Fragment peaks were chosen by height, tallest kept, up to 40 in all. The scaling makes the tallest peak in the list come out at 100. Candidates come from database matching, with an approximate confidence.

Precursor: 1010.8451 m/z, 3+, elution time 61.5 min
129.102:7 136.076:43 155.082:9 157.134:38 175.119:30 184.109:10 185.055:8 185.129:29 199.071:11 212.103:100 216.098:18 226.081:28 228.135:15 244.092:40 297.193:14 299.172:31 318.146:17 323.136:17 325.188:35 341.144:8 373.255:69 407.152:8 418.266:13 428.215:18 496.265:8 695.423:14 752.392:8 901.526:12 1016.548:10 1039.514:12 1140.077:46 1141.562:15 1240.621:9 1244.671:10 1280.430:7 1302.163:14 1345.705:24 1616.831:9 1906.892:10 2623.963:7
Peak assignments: 136.076 [Y immonium]; 155.082 [int PG]; 157.134 [a(2)]; 175.119 [y(1)]; 184.109 [int PN-CO]; 185.129 [b(2)]; 212.103 [int PN]; 216.098 [int NE-CO]; 226.081 [int NE-H2O]; 228.135 [int LN]; 244.092 [int NE]; 299.172 [b(3)]; 323.136 [int NEP-H2O]; 325.188 [int PNI]; 341.144 [int NEP]; 373.255 [y(3)]; 428.215 [b(4)]; 752.392 [b(7)]; 1140.077 [y(21) 2+]; 1240.621 [y(10)]; 1302.163 [y(24) 2+]
Proposed sequence: ALNEPNIPGGVSEAGLRDYYNQIADVVR (highly likely, 90%)
Mods: none; Calculated monoisotopic mass: 3029.5207 Da; Precursor mass error: -2.4 ppm; Cleavages seen: 7 of 27; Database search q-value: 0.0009; Termini: one end was not made by the enzyme

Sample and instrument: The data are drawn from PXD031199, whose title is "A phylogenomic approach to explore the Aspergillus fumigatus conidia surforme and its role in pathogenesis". Recorded for this sample: material: conidial surface peptides (trypsin shaving); medium: potato dextrose agar. Proteolytic enzyme: trypsin. The instrument was Q Exactive HF.